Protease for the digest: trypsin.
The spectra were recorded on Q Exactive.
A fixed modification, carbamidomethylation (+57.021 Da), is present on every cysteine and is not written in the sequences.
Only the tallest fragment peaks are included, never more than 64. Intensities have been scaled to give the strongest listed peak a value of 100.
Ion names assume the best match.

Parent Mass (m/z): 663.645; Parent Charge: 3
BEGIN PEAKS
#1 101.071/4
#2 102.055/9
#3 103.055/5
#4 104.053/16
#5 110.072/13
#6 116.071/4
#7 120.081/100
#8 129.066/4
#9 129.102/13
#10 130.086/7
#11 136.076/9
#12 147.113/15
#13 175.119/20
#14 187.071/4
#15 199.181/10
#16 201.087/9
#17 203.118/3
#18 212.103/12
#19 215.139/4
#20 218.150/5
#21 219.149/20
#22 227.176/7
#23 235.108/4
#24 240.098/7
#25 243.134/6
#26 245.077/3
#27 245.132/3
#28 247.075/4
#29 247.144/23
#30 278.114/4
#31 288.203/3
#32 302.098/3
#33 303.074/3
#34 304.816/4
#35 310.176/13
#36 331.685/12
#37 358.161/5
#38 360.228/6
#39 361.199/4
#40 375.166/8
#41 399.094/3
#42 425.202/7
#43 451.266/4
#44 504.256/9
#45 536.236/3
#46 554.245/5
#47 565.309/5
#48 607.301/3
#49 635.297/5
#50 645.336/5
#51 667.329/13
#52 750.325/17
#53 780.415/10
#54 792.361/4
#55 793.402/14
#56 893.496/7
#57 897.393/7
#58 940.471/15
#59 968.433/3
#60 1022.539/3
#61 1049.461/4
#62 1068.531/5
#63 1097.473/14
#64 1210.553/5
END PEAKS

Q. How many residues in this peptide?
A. 16 residues.

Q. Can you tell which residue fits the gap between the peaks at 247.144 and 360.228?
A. That is a gap of 113.084, so it matches leucine or isoleucine (L/I) (residue mass 113.084).

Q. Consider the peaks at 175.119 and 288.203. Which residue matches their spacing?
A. Measured gap 113.084 versus residue mass 113.084: a match to leucine or isoleucine (L/I).

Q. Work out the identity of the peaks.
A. 120.081 (Imm-F), 247.144 (b2), 219.149 (a2), 175.119 (y1), 104.053 (Imm-M), 940.471 (y7), 793.402 (y6), 331.685 (y5^2+), 212.103 (PN internal), 102.055 (Imm-E), 136.076 (Imm-Y), 201.087 (AE internal), 375.166 (PNY internal), 360.228 (b3), 565.309 (y4), 645.336 (y5-NH3), 1068.531 (y8), 247.075 (MD internal), 101.071 (Imm-Q), 451.266 (y3), 278.114 (NY internal), 187.071 (DA internal), 792.361 (b7), 1049.461 (b9), 302.098 (DDA internal), 288.203 (y2), 245.132 (IM internal)

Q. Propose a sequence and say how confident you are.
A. VFIMDDAEQFMPNYLR 0.99

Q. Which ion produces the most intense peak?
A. The peak at m/z 120.081 comes from Imm-F, that is, the immonium ion of phenylalanine.

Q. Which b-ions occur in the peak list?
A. b2, b3, b7 and b9.

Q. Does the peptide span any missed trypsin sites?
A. No site was missed.